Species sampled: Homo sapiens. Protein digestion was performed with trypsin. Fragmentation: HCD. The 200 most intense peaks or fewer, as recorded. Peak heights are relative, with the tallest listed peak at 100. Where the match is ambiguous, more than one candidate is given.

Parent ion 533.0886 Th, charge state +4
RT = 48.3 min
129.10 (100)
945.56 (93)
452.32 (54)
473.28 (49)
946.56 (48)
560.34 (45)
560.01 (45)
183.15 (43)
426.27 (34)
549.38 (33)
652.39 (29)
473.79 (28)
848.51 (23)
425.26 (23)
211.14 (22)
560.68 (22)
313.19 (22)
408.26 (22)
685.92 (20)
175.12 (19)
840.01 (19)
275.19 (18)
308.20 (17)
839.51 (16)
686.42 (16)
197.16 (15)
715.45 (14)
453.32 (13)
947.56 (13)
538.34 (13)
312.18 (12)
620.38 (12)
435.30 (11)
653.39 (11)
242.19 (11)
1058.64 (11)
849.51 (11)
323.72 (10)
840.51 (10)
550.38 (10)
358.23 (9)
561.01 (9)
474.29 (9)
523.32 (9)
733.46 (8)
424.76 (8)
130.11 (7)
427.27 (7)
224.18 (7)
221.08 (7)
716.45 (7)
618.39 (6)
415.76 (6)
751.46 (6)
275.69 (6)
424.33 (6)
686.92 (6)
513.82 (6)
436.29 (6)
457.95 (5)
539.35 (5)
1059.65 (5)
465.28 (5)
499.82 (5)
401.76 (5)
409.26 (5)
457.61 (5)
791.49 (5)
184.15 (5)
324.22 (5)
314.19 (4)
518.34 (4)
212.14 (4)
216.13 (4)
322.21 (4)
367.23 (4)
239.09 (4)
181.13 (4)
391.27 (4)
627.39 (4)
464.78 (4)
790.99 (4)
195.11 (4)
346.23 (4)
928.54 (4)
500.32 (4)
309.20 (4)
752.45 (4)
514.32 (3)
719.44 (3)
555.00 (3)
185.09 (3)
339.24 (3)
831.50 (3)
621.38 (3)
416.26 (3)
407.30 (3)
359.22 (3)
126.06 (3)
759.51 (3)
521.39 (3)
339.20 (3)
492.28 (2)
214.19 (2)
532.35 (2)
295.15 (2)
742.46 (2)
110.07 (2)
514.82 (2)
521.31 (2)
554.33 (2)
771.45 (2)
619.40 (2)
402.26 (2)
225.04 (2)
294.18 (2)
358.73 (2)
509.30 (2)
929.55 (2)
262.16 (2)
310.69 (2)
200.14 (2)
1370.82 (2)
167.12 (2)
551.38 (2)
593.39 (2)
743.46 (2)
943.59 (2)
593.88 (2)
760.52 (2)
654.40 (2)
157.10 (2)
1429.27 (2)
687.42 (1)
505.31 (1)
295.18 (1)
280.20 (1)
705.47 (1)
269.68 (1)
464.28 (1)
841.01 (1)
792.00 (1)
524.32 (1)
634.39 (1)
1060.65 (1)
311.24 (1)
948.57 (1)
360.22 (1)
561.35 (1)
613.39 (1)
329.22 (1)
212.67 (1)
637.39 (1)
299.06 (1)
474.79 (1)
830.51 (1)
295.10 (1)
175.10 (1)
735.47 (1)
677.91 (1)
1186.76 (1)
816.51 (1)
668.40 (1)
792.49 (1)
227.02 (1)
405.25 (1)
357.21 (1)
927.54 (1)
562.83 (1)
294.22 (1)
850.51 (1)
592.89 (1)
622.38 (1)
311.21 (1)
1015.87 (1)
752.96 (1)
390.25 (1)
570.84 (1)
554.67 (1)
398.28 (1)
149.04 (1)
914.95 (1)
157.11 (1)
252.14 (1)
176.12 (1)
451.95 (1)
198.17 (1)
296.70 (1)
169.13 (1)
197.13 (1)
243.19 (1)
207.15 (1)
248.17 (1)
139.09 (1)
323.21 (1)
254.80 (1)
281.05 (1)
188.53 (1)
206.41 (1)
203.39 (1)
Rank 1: KIPIPPLPSKLPPVNLIHR
Probability correct: 99%
Modified residues: none
Formula: C102H173N27O22
Precursor mass error: +0.2 ppm
Matched intensity: 74%
Protein's organism: Homo sapiens
Observed mass: 2128.325 Da
Fragment matches: Imm-H = 110.07, int PS-CO = 157.10, y(1)-H2O = 157.11, int PP-CO = 167.12, int PV-CO = 169.13, y(1) = 175.12, y(1) iso1 = 176.12, int IP-CO = 183.15, int IP-CO iso1 = 184.15, int PS = 185.09, int PP = 195.11, int PV = 197.13, int IP = 211.14, a(2) = 214.19, int SK = 216.13, b(2)-H2O = 224.18, b(2) = 242.19, b(2) iso1 = 243.19, y(4)++ = 269.68, b(5)++ = 275.19, b(5)++ iso1 = 275.69, int PPV = 294.18, y(2)-NH3 = 295.15, int PSK-H2O = 295.18, int PIP = 308.20, int PIP iso1 = 309.20, int SKL-H2O = 311.21, a(3) = 311.24, y(2) = 312.18, int PSK = 313.19, int PSK iso1 = 314.19, b(3)-NH3 = 322.21, b(6)++ = 323.72, b(6)++ iso1 = 324.22, int SKL = 329.22, b(3) = 339.24, int PIPP = 405.25, a(4) = 424.33, y(7)++ = 424.76, y(3) = 425.26, int LPSK = 426.27, int LPSK iso1 = 427.27, b(4)-NH3 = 435.30, int KLPP = 436.29, b(4) = 452.32, b(4) iso1 = 453.32, y(12)+++ = 457.61, y(12)+++ iso1 = 457.95, y(8)++ = 473.28, y(8)++ iso1 = 473.79, y(8)++ iso2 = 474.29, y(8)++ iso3 = 474.79, int PPLPS = 492.28, int PIPPL = 518.34, int PLPSK = 523.32, int PLPSK iso1 = 524.32, y(4) = 538.34, y(4) iso1 = 539.35, b(5) = 549.38, b(5) iso1 = 550.38, b(5) iso2 = 551.38, y(15)+++ = 560.01, y(15)+++ iso1 = 560.34, y(15)+++ iso2 = 560.68, y(15)+++ iso3 = 561.01, b(11)++ = 592.89, b(11)++ iso1 = 593.39, y(10)++ = 593.88, int PPLPSK = 620.38, int PPLPSK iso1 = 621.38, int PPLPSK iso2 = 622.38, int PPVNLI = 634.39, y(11)++ = 637.39, y(5) = 652.39, y(5) iso1 = 653.39, y(5) iso2 = 654.40, y(12)++ = 685.92, y(12)++ iso1 = 686.42, y(12)++ iso2 = 686.92, y(12)++ iso3 = 687.42, y(13)-H2O++ = 733.46, y(13)++ = 742.46, y(6) = 751.46, b(7) = 759.51, b(7) iso1 = 760.52, y(14)++ = 790.99, y(14)++ iso1 = 791.49, y(15)-H2O++ = 830.51, y(15)++ = 839.51, y(15)++ iso1 = 840.01, y(15)++ iso2 = 840.51, y(15)++ iso3 = 841.01, y(7) = 848.51, y(8)-NH3 = 928.54, y(8)-NH3 iso1 = 929.55, b(9) = 943.59, y(8) = 945.56, y(8) iso1 = 946.56, y(8) iso2 = 947.56, y(8) iso3 = 948.57, y(9) = 1058.64, y(9) iso1 = 1059.65, y(9) iso2 = 1060.65, y(12) = 1370.82